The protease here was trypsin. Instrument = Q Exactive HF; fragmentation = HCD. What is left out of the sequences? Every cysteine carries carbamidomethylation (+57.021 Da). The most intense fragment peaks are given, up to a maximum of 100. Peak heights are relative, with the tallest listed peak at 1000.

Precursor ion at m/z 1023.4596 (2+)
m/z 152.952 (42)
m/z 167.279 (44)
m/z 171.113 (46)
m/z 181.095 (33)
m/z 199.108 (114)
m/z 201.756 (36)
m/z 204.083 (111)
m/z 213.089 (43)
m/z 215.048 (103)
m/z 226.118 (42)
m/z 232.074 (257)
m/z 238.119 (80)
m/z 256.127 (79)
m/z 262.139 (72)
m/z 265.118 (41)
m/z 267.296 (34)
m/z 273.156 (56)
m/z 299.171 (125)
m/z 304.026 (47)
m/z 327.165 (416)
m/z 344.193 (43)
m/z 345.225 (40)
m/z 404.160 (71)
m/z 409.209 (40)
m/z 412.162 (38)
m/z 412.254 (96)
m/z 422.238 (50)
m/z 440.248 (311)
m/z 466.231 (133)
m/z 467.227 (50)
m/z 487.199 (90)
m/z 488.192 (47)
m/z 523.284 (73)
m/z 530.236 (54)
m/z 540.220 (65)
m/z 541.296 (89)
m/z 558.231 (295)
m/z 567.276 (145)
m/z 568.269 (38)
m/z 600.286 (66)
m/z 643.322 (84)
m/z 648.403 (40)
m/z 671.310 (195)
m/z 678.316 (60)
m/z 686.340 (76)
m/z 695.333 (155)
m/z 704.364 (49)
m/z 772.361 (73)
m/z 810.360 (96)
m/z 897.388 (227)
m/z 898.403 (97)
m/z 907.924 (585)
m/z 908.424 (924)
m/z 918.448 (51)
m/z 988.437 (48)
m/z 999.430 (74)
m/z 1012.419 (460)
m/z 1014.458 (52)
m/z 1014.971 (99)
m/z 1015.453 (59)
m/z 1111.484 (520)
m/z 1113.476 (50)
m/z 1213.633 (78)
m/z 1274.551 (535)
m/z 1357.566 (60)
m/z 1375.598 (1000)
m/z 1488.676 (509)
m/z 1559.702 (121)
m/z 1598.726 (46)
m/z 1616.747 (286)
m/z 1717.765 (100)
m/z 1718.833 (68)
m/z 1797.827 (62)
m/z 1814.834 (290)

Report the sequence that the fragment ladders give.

The 2+ precursor at m/z 1023.4596 corresponds to a neutral mass of 2044.905 Da.

y ladder, starting at 19.018 for water plus a proton, read from the C-terminus:
y2 262.139: +243.121 = a gap consistent with D + K, or R + S
y3 409.209: +147.070 = F
y4 466.231: +57.022 = G
y5 567.276: +101.045 = T
y6 695.333: +128.057 = Q
y7 810.360: +115.027 = D
y8 897.388: +87.028 = S
y9 1012.419: +115.031 = D
y10 1111.484: +99.065 = V
y11 1274.551: +163.067 = Y
y12 1375.598: +101.047 = T
y13 1488.676: +113.078 = L/I
y14 1559.702: +71.026 = A
y16 1717.765: +158.063 = a gap consistent with A + S, or G + T
y17 1814.834: +97.069 = P
From: last y ion; to: whole peptide (MH+); difference: 231.08 = a gap consistent with A + C(+57.02)

From the N-terminus, the b series, with one proton (1.007) as its origin:
b2 232.074: +231.067 = a gap consistent with A + C(+57.02)
b(n) 487.199: +255.125 = a stretch of undetermined residues
b(n) 558.231: +71.032 = A
b(n) 671.310: +113.079 = L/I
b(n) 772.361: +101.051 = T

Together the steps give [231.067]P[158.063]ALTYVDSDQTGF[243.121], with each open stretch written as its mass. Leu and Ile weigh the same, so both are written L.

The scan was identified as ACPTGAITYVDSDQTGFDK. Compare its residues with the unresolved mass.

The gap of 231.067 is AC[Carbamidomethyl], calculated 231.068.
The gap of 158.063 is TG, calculated 158.069.
The gap of 243.121 is DK, calculated 243.122.
The whole peptide comes to 2044.905 Da, against 2044.905 measured.

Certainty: almost certain
Peak labels:
- y12, 1375.598
- y17²⁺ 13C, 908.424
- y17²⁺, 907.924
- y11, 1274.551
- y10, 1111.484
- y13, 1488.676
- y9, 1012.419
- internal-PTGA, 327.165
- internal-PTGAI, 440.248
- b6, 558.231
- y17, 1814.834
- y15, 1616.747
- b2, 232.074
- y8, 897.388
- b7, 671.310
- y6, 695.333
- y5, 567.276
- y4, 466.231
- y14, 1559.702
- internal-PT, 199.108
- a2, 204.083
- y16, 1717.765
- y7, 810.360
- b5, 487.199
- internal-PTGAIT, 541.296
- a7, 643.322
- internal-PTG-H2O, 238.119
- internal-PTG, 256.127
- b8, 772.361
- y2, 262.139
- b6-H2O, 540.220
- y17-NH3, 1797.827
- y6-NH3, 678.316
- a6, 530.236
- prec-H2O²⁺, 1014.458
- internal-PT-CO, 171.113
- y15-H2O, 1598.726
- internal-TY, 265.118
- y3, 409.209
- b4-H2O, 412.162
- internal-PT-H2O, 181.095